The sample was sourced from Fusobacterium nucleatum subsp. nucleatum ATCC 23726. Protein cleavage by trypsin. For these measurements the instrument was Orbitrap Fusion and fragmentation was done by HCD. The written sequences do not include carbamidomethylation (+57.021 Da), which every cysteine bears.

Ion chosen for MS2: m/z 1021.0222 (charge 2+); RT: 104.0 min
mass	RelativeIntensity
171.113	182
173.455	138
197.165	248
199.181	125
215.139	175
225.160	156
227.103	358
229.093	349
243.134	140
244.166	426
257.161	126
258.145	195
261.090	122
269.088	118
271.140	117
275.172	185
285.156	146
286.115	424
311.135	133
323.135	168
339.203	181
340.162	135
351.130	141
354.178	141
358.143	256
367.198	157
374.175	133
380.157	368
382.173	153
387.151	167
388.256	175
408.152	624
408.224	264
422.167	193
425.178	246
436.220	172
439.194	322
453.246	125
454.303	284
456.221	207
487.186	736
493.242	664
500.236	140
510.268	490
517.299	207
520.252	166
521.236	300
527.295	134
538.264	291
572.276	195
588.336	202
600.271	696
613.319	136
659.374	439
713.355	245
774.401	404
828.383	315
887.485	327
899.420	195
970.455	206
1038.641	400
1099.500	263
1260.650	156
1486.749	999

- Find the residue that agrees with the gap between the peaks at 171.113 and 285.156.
  That is a gap of 114.043, so it matches asparagine (N) (residue mass 114.043).

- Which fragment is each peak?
  275.172 (y2); 388.256 (y3); 517.299 (y4); 588.336 (y5); 659.374 (y6); 774.401 (y7); 887.485 (y8); 1260.650 (y11); 1486.749 (y13); 171.113 (b2); 285.156 (b3); 456.221 (b5); 258.145 (y2-NH3); 382.173 (b4-NH3); 439.194 (b5-NH3); 538.264 (b6-NH3); 257.161 (a3); 271.140 (internal-NGV); 286.115 (internal-NNG); 358.143 (internal-PEM); 374.175 (internal-MEI); 387.151 (internal-DAAE); 487.186 (internal-PEME); 600.271 (internal-PEMEI); 713.355 (internal-PEMEII)

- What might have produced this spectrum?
  GLNNGVPEMEIIDAAEIQK
Confidence: confident, 99%
Close rivals: none

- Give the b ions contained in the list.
  b2, b3 and b5.

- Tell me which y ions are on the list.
  y2, y3, y4, y5, y6, y7, y8, y11 and y13.

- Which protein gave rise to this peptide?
  FAD dependent oxidoreductase (glpO, D5RC44), residues 129 to 147.

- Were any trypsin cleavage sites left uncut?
  No, none.